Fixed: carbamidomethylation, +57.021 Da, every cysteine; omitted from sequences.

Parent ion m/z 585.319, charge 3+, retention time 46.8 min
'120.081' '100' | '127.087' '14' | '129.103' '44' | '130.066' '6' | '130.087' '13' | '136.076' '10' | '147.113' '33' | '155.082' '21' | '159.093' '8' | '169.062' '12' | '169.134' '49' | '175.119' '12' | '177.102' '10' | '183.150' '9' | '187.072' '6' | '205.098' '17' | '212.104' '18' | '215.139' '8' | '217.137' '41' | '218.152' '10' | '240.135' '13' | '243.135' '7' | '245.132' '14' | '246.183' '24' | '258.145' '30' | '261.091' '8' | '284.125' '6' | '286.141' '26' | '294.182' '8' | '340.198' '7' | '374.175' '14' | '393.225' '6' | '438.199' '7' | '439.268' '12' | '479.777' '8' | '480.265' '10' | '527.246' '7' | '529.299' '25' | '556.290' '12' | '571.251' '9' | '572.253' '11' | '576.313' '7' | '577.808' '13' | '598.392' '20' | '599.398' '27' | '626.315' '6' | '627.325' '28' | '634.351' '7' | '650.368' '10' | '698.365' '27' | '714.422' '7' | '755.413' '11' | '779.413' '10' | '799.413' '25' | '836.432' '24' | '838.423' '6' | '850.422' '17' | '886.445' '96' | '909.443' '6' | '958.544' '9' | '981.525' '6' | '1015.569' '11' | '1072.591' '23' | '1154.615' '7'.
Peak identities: y1 = 147.113 | y2 = 246.183 | y5 = 529.299 | y11 = 1154.615 | y11++ = 577.808 | y12++ = 634.351 | y14++ = 755.413 | b2 = 245.132 | b3 = 374.175 | y1-H2O = 129.103 | y1-NH3 = 130.087 | y6-H2O = 626.315 | a2 = 217.137
Plausible peptides: {"LMELLGPEKVDPADVK": "probable"}
Mods: none | Chemical formula: C78H132N18O25S | Calculated monoisotopic mass: 1752.9332 Da | Explained intensity: 23%

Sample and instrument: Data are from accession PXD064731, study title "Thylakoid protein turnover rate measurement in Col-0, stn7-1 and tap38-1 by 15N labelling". Biological source: Arabidopsis thaliana. Experimental condition: strain: Col-0; genotype: wild type; treatment: 15N metabolic labelling. The digesting enzyme was trypsin. Instrument and fragmentation method: Orbitrap Exploris 240, HCD.